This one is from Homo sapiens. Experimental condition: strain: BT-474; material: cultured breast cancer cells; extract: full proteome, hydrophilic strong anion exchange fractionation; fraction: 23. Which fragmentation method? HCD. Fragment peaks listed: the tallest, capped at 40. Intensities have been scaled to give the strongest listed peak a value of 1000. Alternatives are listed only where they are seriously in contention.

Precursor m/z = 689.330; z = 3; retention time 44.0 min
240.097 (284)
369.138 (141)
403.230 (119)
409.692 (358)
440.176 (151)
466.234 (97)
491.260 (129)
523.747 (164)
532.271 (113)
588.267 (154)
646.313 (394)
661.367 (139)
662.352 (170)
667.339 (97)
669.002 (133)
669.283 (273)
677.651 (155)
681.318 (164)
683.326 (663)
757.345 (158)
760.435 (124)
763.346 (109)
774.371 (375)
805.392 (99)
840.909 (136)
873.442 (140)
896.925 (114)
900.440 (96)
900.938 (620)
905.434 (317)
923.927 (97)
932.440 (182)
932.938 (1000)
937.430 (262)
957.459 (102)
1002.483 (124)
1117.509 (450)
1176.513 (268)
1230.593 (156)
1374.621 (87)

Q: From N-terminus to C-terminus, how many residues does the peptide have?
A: A total of 17 residues.

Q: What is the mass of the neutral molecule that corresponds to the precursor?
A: 2064.968 Da; that is (m/z − 1.00728) times 3.

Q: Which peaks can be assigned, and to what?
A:
403.230 → y3
532.271 → y4
646.313 → y5
774.371 → y6
873.442 → y7
1002.483 → y8
1117.509 → y9
1230.593 → y10
805.392 → y13(2+)
840.909 → y14(2+)
905.434 → y15(2+)
757.345 → y6-17
896.925 → y15-17(2+)
240.097 → b2-17
369.138 → b3-17
440.176 → b4-17
681.318 → b6-18
409.692 → b7-18(2+)
932.440 → b8-17
466.234 → b8-18(2+)
523.747 → b9-18(2+)
1176.513 → b10-17
588.267 → b10-18(2+)
937.430 → b16-18(2+)
683.326 → prec-18(3+)

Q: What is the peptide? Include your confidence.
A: QQEAIEHIDEVQNEIDR
Confidence: 99%

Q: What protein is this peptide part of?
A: Protein SET (SET, Q01105), residues 41 to 57 (not unique: other genes encoding it, 1).

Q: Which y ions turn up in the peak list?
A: y3, y4, y5, y6, y7, y8, y9, y10, y13, y14 and y15.

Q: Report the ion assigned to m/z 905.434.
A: m/z 905.434: y15(2+), the last 15 residues (EAIEHIDEVQNEIDR), charge 2+.